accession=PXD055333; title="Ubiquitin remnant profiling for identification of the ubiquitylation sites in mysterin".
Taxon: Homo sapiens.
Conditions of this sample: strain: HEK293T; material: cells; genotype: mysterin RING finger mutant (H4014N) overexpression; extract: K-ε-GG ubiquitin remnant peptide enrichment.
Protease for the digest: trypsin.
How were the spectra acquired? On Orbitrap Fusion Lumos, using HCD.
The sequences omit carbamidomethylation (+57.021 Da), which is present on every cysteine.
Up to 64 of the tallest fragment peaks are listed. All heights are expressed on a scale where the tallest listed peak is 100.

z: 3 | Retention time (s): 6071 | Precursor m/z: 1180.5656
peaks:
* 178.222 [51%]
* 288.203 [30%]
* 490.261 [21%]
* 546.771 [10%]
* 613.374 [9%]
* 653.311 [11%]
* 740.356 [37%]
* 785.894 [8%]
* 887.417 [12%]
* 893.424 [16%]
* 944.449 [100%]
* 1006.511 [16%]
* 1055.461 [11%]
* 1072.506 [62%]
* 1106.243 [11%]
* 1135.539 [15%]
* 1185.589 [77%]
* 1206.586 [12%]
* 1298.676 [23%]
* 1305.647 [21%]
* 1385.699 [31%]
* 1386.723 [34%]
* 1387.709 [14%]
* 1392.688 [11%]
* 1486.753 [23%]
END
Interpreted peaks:
288.20 y2
490.26 y4
740.36 y6
887.42 y7
944.45 y8
1072.51 y9
1185.59 y10
1298.68 y11
1385.70 y12
1486.75 y13
893.42 b6
1006.51 b7
1135.54 b8
1206.59 b9
1305.65 b10
1392.69 b11
Candidate peptides:
1. TFEK(+114.04)CIIEAVSSACQSQTSILQGFSYSDLR | 0.99
Error: +1.2 ppm
Matched intensity: 76%
Bonds covered: 16 of 29